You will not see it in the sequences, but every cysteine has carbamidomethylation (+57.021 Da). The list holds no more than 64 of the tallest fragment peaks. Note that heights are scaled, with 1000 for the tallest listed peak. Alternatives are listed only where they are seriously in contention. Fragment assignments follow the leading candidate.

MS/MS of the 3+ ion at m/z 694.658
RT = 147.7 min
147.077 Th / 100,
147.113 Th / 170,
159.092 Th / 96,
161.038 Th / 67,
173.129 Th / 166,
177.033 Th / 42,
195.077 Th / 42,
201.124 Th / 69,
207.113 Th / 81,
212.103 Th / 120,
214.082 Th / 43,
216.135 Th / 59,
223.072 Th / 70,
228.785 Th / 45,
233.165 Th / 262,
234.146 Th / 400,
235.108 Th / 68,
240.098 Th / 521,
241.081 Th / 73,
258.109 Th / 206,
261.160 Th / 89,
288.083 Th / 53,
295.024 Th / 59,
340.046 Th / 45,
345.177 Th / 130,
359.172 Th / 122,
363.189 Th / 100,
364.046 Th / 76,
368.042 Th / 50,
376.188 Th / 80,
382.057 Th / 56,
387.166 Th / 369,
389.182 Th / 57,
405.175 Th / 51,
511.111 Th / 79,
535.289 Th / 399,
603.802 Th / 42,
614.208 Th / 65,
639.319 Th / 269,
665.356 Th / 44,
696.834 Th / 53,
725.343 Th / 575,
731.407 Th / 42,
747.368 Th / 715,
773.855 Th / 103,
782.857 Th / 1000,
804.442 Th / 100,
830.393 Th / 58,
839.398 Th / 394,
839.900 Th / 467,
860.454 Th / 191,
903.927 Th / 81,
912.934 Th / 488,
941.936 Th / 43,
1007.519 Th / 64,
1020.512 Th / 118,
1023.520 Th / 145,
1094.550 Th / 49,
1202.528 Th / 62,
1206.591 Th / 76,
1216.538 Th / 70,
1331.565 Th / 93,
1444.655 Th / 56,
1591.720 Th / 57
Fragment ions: 147.113: y1 | 234.146: y2 | 363.189: y3 | 804.442: y6 | 1020.512: y8 | 1206.591: y9 | 603.802: y9²⁺ | 639.319: y10²⁺ | 696.834: y11²⁺ | 725.343: y12²⁺ | 782.857: y13²⁺ | 839.398: y14²⁺ | 912.934: y15²⁺ | 258.109: b2 | 405.175: b3 | 216.135: y2-H2O | 345.177: y3-H2O | 773.855: y13-H2O²⁺ | 830.393: y14-H2O²⁺ | 903.927: y15-H2O²⁺ | 240.098: b2-H2O | 241.081: b2-NH3 | 387.166: b3-H2O | 233.165: internal FL-CO | 261.160: internal FL | 288.083: internal DGD | 359.172: internal AWT | 376.188: internal FLD | 159.092: W immonium | 839.900: y14²⁺ M+1
Ranking: {"EQFLDGDAWTN(deam)RWVESK": "good, 95%"}
Modified residues: deamidation on N11
Chemical formula: C93H132N24O31
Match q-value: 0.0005
Protein match: Calreticulin (Calr, P14211)
Organism: Mus musculus
Observed mass: 2080.952 Da
Order not fixed by the main ion series: E1-Q2, T10-N11, R12-V14

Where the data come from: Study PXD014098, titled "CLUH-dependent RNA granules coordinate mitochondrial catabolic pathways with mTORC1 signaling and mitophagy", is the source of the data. Sample origin: Mus musculus. Conditions of this sample: material: primary hepatocytes; genotype: liver-specific Cluh knockout. The digesting enzyme was trypsin. Data were collected with HCD fragmentation on Q Exactive.